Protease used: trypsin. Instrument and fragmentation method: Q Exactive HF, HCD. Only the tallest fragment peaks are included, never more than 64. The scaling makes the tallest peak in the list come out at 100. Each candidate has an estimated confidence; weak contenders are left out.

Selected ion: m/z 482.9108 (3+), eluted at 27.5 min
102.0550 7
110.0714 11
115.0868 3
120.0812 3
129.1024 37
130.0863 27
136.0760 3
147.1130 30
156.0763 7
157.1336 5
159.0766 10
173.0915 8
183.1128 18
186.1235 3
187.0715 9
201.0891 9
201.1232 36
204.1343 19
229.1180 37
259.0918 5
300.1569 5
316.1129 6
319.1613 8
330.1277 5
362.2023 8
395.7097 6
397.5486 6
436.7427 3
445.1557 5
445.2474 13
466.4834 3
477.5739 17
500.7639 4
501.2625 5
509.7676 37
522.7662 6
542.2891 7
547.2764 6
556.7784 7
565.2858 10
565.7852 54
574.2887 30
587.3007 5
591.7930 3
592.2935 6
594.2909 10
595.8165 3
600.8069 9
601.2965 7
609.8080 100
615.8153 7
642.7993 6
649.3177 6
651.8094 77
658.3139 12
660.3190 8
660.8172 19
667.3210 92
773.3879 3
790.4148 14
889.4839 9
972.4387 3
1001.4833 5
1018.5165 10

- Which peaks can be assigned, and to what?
  y1 +K = 147.1130; y2 +G = 204.1343; y4 +GT = 362.2023; y8 = 790.4148; y8²⁺ = 395.7097; y9 +V = 889.4839; y9²⁺ = 445.2474; y10²⁺ +E = 509.7676; y11²⁺ +E = 574.2887; y12²⁺ +A = 609.8080; y13²⁺ +D = 667.3210; b2 +LD = 229.1180; b3 +A = 300.1569; y1-H2O = 129.1024; y1-NH3 = 130.0863; y2-H2O = 186.1235; y4-NH3²⁺ = 173.0915; y8-NH3 = 773.3879; y10-H2O²⁺ = 500.7639; y11-H2O²⁺ = 565.2858; y12-H2O²⁺ = 600.8069; y12-NH3²⁺ = 601.2965; y13-H2O²⁺ = 658.3139; a2 = 201.1232; internal GT = 159.0766; internal DA = 187.0715; internal AE = 201.0891; internal EE = 259.0918; internal DAE = 316.1129; internal AEE = 330.1277; internal DAEE = 445.1557; E immonium = 102.0550

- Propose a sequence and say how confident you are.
  - LDAEEVSRGQGTGK	0.99

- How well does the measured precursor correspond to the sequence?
  The deviation from the calculated m/z of 482.9110 is -0.3 ppm.

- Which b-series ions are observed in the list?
  b2 and b3.

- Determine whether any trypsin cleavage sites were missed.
  Yes: after R8 (1 in all).